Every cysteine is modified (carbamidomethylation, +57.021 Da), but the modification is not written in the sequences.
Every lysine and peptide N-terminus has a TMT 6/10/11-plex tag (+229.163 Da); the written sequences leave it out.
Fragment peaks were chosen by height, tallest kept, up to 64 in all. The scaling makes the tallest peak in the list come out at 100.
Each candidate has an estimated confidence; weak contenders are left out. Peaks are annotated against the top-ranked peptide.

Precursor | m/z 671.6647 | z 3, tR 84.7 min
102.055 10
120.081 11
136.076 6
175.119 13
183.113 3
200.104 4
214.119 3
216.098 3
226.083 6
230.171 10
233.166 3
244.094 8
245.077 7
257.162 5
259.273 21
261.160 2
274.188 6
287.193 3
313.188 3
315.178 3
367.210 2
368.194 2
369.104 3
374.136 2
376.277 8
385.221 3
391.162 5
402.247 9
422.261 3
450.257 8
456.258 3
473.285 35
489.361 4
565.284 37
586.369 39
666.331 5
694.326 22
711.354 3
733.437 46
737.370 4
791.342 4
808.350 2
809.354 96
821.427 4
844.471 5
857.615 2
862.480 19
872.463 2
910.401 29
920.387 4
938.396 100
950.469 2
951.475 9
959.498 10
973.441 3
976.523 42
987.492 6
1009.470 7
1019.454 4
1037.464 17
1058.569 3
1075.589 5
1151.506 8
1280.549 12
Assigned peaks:
175.119 → y1 +R
274.188 → y2 +V
402.247 → y3 +Q
473.285 → y4 +A
586.369 → y5 +L
733.437 → y6 +F
862.480 → y7 +E
976.523 → y8 +N
1075.589 → y9 +V
287.193 → b1 +G
450.257 → b2 +Y
565.284 → b3 +D
694.326 → b4 +E
809.354 → b5 +D
938.396 → b6 +E
1037.464 → b7 +V
1151.506 → b8 +N
1280.549 → b9 +E
257.162 → y2-NH3
385.221 → y3-NH3
456.258 → y4-NH3
844.471 → y7-H2O
959.498 → y8-NH3
1058.569 → y9-NH3
791.342 → b5-H2O
920.387 → b6-H2O
1019.454 → b7-H2O
422.261 → a2
666.331 → a4
910.401 → a6
1009.470 → a7
200.104 → internal-AQ
214.119 → internal-VN
216.098 → internal-NE-CO
226.083 → internal-NE-H2O
233.166 → internal-FL-CO
244.094 → internal-NE
245.077 → internal-DE
261.160 → internal-FL
313.188 → internal-LAQ
391.162 → internal-NEF
102.055 → immonium E
120.081 → immonium F
136.076 → immonium Y
230.171 → whole tag
Candidates, best first:
  GYDEDEVNEFLAQVR - very high
Molecular formula: C85[13C]4H134N21[15N]O31
Error: +1.6 ppm
Share of listed intensity explained: 89%
Bonds covered: 14 of 14
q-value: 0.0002
Protein: Septum site-determining protein DivIVA (divIVA, P71021)
Location: 19-33
Order taken from the database: none

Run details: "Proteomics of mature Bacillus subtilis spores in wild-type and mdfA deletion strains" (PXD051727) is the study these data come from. The sample was prepared from Bacillus subtilis PY79. Protease used: trypsin. The mass spectrometer was Orbitrap Fusion.